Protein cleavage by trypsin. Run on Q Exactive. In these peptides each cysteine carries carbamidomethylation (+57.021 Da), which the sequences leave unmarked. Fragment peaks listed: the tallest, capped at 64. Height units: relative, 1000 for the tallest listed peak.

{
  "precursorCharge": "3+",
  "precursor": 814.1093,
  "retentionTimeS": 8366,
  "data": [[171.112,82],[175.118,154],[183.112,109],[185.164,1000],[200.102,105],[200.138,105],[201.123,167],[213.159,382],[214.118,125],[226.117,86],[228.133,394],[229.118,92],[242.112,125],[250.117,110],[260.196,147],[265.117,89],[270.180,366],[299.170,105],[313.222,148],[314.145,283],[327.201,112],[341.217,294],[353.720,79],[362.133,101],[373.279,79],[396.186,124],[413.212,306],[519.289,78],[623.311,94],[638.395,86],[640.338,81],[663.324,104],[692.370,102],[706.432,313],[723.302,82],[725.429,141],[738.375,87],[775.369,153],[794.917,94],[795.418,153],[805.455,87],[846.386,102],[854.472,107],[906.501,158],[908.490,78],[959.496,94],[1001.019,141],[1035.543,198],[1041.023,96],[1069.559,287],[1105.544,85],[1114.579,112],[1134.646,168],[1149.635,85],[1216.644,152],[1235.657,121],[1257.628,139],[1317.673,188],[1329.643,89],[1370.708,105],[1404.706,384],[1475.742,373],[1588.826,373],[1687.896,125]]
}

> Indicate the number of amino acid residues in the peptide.
The peptide is 23 residues long.

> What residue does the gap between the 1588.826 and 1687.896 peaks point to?
Observed 99.070, residue mass 99.068, matched to valine (V).

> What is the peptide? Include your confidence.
{"LVGAVNAQVLASTFSQESHQLIK": "99%"}

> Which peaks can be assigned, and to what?
260.196 = y(2) | 373.279 = y(3) | 638.395 = y(5) | 725.429 = y(6) | 854.472 = y(7) | 1069.559 = y(9) | 1317.673 = y(11) | 1404.706 = y(12) | 1475.742 = y(13) | 738.375 = y(13)++ | 1588.826 = y(14) | 794.917 = y(14)++ | 1687.896 = y(15) | 1001.019 = y(18)++ | 1114.579 = y(21)++ | 213.159 = b(2) | 270.180 = b(3) | 341.217 = b(4) | 185.164 = a(2) | 313.222 = a(4) | 171.112 = internal-AV | 200.102 = internal-AQ | 200.138 = internal-QV-CO | 214.118 = internal-VN | 228.133 = internal-QV | 299.170 = internal-AQV | 314.145 = internal-NAQ | 327.201 = internal-VGAV | 413.212 = internal-VNAQ | 795.418 = y(14)++ iso1

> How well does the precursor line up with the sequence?
Calc. m/z 814.1113, error -2.5 ppm.

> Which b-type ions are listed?
b2, b3 and b4.

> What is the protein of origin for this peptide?
D-3-phosphoglycerate dehydrogenase (PHGDH, A0A671YUI3), residues 312 to 334.

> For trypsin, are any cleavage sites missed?
Zero.